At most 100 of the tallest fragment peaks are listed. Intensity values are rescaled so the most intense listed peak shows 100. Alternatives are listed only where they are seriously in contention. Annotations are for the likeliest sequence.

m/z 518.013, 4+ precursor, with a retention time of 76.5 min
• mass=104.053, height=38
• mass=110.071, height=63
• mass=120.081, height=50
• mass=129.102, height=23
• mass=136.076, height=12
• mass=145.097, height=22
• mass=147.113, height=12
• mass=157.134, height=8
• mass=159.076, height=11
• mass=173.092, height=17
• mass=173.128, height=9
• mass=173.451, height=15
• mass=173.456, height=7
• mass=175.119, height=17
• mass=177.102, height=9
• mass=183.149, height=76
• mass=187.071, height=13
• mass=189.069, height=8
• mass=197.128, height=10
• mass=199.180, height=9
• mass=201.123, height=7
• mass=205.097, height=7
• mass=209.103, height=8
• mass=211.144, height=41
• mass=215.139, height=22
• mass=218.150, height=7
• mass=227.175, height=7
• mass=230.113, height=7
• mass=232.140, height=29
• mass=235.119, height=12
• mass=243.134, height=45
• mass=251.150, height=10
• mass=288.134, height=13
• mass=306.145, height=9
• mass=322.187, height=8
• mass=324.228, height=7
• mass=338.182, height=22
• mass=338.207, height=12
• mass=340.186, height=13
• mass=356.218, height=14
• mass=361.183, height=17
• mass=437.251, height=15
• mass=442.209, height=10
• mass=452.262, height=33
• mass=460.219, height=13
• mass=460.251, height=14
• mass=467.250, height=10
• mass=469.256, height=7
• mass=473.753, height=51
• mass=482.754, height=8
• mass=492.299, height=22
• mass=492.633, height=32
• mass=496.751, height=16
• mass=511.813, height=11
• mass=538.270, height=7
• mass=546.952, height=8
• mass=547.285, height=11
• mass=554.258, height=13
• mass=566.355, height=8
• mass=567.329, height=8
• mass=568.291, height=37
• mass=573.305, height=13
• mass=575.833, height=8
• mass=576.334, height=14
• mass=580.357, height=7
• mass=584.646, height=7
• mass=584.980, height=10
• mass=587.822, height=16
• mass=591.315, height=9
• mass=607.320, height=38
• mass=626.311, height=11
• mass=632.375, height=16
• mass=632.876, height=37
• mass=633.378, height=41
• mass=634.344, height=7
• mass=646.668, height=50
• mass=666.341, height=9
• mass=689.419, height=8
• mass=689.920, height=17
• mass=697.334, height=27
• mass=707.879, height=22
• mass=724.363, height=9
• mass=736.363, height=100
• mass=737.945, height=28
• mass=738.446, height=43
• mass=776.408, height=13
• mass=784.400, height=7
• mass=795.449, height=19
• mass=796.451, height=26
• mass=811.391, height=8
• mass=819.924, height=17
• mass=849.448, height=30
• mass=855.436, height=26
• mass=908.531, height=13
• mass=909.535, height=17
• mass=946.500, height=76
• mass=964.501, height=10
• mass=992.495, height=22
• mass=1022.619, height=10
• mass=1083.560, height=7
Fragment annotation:
y1 +R 175.119
y2 +G 232.140
y3 +E 361.183
y4 +V 460.251
y5 +F 607.320
y6 +E 736.363
y7 +I 849.448
y8 +P 946.500
y8^2 473.753
y9 +H 1083.560
y11^2 +LA 634.344
y12^2 +F 707.879
y13^2 +H 776.408
y14^2 +S 819.924
y14^3 546.952
y15^3 +L 584.646
y17^3 +GE 646.668
b2 +MG 189.069
int(LAH) 322.187
int(LSH) 338.182
int(PIE) 340.186
int(HFLA) 469.256
M immonium 104.053
H immonium 110.071
F immonium 120.081
y14^3 isotope 547.285
y15^3 isotope 584.980
Plausible peptides:
#1 MGELSHFLAHPIEFVEGR (near certain, 99%)
Molecular formula: C94H141N25O26S | Theoretical neutral mass: 2068.0200 Da | Matched intensity: 38% | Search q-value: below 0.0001 | Source protein: Iron-sulfur cluster-binding/ATPase domain protein, MinD superfamily (SMUL_1672, A0AA86AM13) | Position in protein: 120-137 | Measured neutral mass: 2068.023 Da
Likely interfering peptide: TAGFTLPILELLSQKPHAK (4+, m/z 516.80): y1 147.113, b2 173.092, y2 218.150, b3 230.113, y4 452.262, y5 580.357, b6 591.315, y7 795.449, y8 908.531

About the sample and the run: Species in the dataset: Sulfurospirillum multivorans and Sulfurospirillum cavolei NBRC 109482. Recorded for this sample: material: cells; extract: crude extract, short SDS gel cleanup. Protease: trypsin. Peptides were fragmented with HCD and the spectra were recorded on Orbitrap Fusion.